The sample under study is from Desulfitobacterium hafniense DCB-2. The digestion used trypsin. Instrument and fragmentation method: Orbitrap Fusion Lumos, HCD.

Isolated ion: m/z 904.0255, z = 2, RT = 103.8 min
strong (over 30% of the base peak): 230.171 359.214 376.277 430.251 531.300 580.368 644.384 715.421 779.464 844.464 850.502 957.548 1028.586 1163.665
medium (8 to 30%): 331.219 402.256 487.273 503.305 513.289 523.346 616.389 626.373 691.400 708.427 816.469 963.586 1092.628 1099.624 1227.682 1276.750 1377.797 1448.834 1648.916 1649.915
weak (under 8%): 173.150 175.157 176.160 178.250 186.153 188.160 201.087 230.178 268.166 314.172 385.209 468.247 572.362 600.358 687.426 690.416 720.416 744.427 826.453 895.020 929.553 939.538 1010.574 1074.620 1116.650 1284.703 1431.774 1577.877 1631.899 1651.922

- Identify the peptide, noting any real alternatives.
  (tmt)-EATIAELAAQGFK(tmt)
Assignment confidence: very high
Not ruled out: nothing close

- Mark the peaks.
  201.09: internal AE | 230.17: tag ion | 314.17: internal IAE | 331.22: a1 | 359.21: b1 | 376.28: y1 | 385.21: internal AELA | 402.26: a2 | 430.25: b2 | 503.31: a3 | 513.29: b3-H2O | 523.35: y2 | 531.30: b3 | 580.37: y3 | 616.39: a4 | 626.37: b4-H2O | 644.38: b4 | 687.43: a5 | 690.42: y4-H2O | 691.40: y4-NH3 | 708.43: y4 | 715.42: b5 | 779.46: y5 | 816.47: a6 | 826.45: b6-H2O | 844.46: b6 | 850.50: y6 | 895.02: parent-H2O 2+ | 929.55: a7 | 939.54: b7-H2O | 957.55: b7 | 963.59: y7 | 1010.57: b8-H2O | 1028.59: b8 | 1074.62: y8-H2O | 1092.63: y8 | 1099.62: b9 | 1163.67: y9 | 1227.68: b10 | 1276.75: y10 | 1284.70: b11 | 1377.80: y11 | 1431.77: b12 | 1448.83: y12

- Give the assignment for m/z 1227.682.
  m/z 1227.682 is assigned as b10, that is, the first 10 residues (EATIAELAAQ), charge 1+.